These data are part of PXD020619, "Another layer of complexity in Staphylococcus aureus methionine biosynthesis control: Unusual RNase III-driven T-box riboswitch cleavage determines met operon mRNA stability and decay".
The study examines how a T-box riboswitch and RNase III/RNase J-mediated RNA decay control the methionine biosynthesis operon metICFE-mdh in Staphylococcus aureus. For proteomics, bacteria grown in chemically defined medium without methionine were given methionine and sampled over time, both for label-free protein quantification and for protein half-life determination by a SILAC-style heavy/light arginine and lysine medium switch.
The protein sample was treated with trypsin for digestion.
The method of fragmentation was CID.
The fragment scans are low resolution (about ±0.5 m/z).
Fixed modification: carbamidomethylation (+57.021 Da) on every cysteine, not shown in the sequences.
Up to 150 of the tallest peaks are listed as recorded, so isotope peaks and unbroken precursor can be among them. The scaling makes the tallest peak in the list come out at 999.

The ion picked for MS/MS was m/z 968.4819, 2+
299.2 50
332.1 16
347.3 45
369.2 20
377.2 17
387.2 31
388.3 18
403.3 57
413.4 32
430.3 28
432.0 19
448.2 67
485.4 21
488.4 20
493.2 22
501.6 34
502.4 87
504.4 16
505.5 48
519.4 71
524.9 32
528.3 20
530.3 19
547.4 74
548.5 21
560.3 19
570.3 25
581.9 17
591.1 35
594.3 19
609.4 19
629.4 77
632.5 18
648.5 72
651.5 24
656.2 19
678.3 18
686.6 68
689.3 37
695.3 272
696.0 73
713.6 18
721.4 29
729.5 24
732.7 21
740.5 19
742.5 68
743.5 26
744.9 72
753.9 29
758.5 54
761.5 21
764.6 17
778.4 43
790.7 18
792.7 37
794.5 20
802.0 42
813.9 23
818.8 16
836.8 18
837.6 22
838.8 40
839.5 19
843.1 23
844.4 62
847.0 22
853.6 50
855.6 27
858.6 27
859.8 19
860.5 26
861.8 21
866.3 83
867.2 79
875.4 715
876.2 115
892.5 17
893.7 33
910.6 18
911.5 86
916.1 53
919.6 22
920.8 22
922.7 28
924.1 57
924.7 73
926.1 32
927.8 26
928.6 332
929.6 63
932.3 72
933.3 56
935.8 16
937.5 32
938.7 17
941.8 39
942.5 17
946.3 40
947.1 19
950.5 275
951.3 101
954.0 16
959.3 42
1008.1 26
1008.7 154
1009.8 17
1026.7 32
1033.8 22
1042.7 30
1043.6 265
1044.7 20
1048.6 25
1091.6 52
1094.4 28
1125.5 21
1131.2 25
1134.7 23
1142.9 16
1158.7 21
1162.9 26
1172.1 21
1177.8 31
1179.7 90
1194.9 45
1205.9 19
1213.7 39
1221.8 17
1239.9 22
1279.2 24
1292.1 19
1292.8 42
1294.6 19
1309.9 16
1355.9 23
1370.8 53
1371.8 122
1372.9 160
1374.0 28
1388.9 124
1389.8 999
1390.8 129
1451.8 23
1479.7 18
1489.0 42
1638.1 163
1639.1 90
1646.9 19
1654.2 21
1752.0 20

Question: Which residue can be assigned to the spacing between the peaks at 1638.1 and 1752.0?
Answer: The interval measures 113.9 and matches asparagine (N), residue mass 114.0.

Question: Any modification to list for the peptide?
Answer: Yes, specifically a heavy SILAC label on K8 and a heavy SILAC label on R17.

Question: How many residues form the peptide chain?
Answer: Residues: 17.

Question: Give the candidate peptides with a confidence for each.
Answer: ADFNVPLK(+8.01)DGEITNDNR(+10.01)
Match confidence: 0.99

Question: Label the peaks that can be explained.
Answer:
mz,ion
299.2,y2
430.3,b4-H2O
448.2,b4
519.4,a5
528.3,y4
547.4,b5
548.5,b5 13C
629.4,y5
695.3,y12 2+
729.5,a7
742.5,y6
743.5,y6 13C
853.6,y7-H2O
875.4,y15 2+
893.7,b8
911.5,y8-NH3
928.6,y8
929.6,y8 13C
1008.7,b9
1009.8,b9 13C
1043.6,y9
1044.7,y9 13C
1048.6,b10-NH3
1179.7,y10
1194.9,b11
1292.8,y11
1371.8,y12-H2O
1389.8,y12
1489.0,y13
1638.1,b15
1639.1,b15 13C
1752.0,b16

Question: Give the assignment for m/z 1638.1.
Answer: The m/z 1638.1 peak is b15, meaning the first 15 residues (ADFNVPLKDGEITND), charge 1+.